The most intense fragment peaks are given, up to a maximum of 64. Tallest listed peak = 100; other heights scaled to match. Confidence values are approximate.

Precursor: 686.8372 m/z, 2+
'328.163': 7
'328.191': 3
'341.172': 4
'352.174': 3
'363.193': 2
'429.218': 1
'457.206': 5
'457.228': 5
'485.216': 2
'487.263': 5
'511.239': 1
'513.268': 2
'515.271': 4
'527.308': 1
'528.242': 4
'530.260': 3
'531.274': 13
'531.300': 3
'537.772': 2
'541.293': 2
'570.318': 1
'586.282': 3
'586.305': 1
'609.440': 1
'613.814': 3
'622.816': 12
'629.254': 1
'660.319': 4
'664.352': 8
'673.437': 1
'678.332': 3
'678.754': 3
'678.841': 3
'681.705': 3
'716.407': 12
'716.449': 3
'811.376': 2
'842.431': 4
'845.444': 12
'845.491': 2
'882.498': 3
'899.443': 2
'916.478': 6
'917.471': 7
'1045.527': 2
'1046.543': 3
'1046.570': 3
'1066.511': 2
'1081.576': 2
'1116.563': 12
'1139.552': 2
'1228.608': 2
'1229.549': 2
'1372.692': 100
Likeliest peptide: [Carbamidomethyl]-AQAEAEGKPAESK
Reliability: 0.90
Modifications: carbamidomethylation on the N-terminus
Theoretical neutral mass: 1371.6630 Da
Precursor error: -2.3 ppm
Intensity explained: 32%
Order taken from the database: G7-K8, P9-A10, S12-K13
Interpreted peaks: 328.163: b3; 363.193: y3; 457.206: b4; 513.268: y5-H2O; 528.242: b5; 531.274: y5; 613.814: y12-H2O 2+; 622.816: y12 2+; 678.332: precursor-NH3 2+; 716.407: y7; 845.444: y8; 899.443: y9-NH3; 916.478: y9; 1045.527: y10; 1116.563: y11; 1139.552: b11

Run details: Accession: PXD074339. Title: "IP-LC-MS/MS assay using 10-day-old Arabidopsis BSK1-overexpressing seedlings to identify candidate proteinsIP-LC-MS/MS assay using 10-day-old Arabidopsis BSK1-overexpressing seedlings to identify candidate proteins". The sample was taken from Arabidopsis thaliana. Recorded for this sample: material: seedlings; time: 10 days; extract: anti-GFP immunoprecipitation. Digestion of the proteins employed trypsin. Mass spectrometer: timsTOF Pro. Fragmentation method: CID.